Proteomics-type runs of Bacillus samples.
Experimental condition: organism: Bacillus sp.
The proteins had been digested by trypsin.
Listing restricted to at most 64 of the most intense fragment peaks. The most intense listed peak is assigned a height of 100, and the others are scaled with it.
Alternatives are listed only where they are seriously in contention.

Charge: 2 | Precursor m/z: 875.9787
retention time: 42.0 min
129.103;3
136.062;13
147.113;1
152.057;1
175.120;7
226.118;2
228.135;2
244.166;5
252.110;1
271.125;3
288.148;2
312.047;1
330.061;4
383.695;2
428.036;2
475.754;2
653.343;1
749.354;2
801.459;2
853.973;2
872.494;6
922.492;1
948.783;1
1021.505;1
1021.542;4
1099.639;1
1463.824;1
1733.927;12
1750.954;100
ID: MRINHNIAALNTLNR [probable, 90%]
Mods: none | Calculated monoisotopic mass: 1749.9421 Da | Precursor mass error: +0.5 ppm | Intensity explained: 70% | Bond coverage: 6 of 14 | Measured neutral mass: 1749.943 Da | Stretches of unproven order: M1-R2, I3-H5, N6-I7, L10-N14
Annotation: y1 = 175.120, b2-NH3 = 271.125, b2 = 288.148, b8^2+ = 475.754, b6-NH3 = 749.354, y7 = 801.459, y8 = 872.494, b9 = 1021.542, y10 = 1099.639, y13 = 1463.824, prec = 1750.954